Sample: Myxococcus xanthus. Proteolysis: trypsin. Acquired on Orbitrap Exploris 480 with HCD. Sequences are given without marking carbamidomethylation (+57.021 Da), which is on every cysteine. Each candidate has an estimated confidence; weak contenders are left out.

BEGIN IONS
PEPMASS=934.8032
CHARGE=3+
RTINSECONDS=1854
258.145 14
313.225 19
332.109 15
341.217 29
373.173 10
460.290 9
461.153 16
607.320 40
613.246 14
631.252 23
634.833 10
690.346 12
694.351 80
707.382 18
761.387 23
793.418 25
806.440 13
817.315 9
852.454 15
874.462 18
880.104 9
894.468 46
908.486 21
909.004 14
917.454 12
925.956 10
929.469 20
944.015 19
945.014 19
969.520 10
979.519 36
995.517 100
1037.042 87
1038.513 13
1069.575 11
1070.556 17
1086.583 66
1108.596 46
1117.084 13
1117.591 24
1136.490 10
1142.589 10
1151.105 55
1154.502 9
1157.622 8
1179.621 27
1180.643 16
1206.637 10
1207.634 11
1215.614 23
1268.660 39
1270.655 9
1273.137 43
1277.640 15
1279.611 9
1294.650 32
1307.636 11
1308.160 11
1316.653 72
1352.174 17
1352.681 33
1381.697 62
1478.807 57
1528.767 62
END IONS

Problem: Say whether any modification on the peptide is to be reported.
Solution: No, none.

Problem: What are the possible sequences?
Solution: VASDEEVDAALSHPLPTTYVAQSFVR
Estimated confidence: 99%

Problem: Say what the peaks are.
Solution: {"707.382": "y6", "806.440": "y7 +V", "969.520": "y8 +Y", "1070.556": "y9 +T", "1268.660": "y11 +PT", "634.833": "y11 2+", "1478.807": "y13 +PL", "908.486": "y16 2+ +LSH", "944.015": "y17 2+ +A", "979.519": "y18 2+ +A", "1037.042": "y19 2+ +D", "1086.583": "y20 2+ +V", "1151.105": "y21 2+ +E", "1215.614": "y22 2+ +E", "1273.137": "y23 2+ +D", "1316.653": "y24 2+ +S", "1352.174": "y25 2+ +A", "258.145": "b3 +VAS", "373.173": "b4 +D", "631.252": "b6 +EE", "917.454": "b18 2+", "690.346": "y6-NH3", "1142.589": "y21-NH3 2+", "1206.637": "y22-H2O 2+", "1307.636": "y24-H2O 2+", "1308.160": "y24-NH3 2+", "613.246": "b6-H2O", "332.109": "SDE internal", "461.153": "SDEE internal", "1352.681": "y25 2+ M+1"}

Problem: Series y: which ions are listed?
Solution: y6, y7, y8, y9, y11, y13, y16, y17, y18, y19, y20, y21, y22, y23, y24 and y25.